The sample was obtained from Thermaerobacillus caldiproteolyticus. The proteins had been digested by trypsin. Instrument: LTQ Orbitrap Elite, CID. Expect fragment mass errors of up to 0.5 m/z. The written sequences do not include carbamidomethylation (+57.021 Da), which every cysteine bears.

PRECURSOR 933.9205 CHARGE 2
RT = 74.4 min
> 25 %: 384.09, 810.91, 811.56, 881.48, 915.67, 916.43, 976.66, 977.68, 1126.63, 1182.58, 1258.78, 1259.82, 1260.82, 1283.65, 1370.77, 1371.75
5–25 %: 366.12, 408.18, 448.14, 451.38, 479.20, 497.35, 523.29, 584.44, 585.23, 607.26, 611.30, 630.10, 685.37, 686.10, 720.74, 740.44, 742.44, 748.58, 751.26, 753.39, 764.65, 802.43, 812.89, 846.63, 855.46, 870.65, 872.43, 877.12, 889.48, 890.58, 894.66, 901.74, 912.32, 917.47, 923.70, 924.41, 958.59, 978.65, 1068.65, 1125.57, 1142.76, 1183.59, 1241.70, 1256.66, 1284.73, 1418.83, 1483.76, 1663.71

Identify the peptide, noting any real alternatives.
* MDHISTGGGASLEFMEGK [99%]

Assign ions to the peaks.
b3-H2O (366.12), b3 (384.09), b4-H2O (479.20), b4 (497.35), b5 (584.44), y5 (611.30), b6 (685.37), y14^2 (686.10), y6 (740.44), b7 (742.44), y16^2 (810.91), y10 (1068.65), y11 (1125.57), y12 (1182.58), y12 isotope (1183.59), b13 (1256.66), y13 (1283.65), y13 isotope (1284.73), y14 (1370.77), y14 isotope (1371.75), y15 (1483.76), b16 (1663.71)

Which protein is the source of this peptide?
Phosphoglycerate kinase (pgk, A0A7W0C0J8), residues 366 to 383.

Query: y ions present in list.
y5, y6, y10, y11, y12, y13, y14, y15 and y16.

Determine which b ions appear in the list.
b3, b4, b5, b6, b7, b13 and b16.

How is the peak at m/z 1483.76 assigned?
m/z 1483.76 = y15; the last 15 residues (ISTGGGASLEFMEGK), charge 1+.